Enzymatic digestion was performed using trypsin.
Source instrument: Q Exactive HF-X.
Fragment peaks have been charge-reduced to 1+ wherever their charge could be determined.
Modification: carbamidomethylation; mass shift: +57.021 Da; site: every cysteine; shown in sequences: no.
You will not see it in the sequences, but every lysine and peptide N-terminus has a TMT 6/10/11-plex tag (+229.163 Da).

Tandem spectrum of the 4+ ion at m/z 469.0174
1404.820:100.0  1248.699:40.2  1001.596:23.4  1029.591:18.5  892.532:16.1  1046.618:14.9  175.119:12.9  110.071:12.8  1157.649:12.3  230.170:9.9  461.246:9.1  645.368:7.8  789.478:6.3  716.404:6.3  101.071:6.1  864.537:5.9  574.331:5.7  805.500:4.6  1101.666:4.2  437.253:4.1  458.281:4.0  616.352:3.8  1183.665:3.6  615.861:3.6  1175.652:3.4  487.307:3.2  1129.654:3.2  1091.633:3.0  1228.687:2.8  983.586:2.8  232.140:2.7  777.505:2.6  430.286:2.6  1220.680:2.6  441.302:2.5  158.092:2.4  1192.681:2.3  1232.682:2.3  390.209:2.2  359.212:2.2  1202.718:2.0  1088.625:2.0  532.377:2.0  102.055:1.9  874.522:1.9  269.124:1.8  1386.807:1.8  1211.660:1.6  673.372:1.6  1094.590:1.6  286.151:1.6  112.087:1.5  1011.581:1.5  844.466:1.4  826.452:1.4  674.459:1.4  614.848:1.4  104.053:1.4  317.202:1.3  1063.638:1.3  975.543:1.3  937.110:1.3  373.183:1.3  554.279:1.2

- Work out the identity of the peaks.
  1001.596: a5+; 1029.591: b5+; 892.532: b4+; 175.119: y1+; 110.071: immonium H; 1157.649: b6+; 230.170: tag ion; 461.246: y4+; 645.368: y6+; 716.404: y7+; 101.071: immonium Q; 864.537: a4+; 574.331: y5+; 805.500: b3+; 1129.654: a6+; 1228.687: b7+; 777.505: a3+; 158.092: y1-NH3+; 390.209: y3+; 874.522: b4-H2O+; 1211.660: b7-NH3+; 286.151: y2-NH3+; 112.087: immonium R-NH3; 1011.581: b5-H2O+; 844.466: y8+; 826.452: y8-H2O+; 674.459: b2+; 614.848: b7++; 104.053: immonium M; 373.183: y3-NH3+

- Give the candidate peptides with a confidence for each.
    KSMSHQAAIASQR 99%

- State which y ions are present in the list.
  y1, y3, y4, y5, y6, y7 and y8.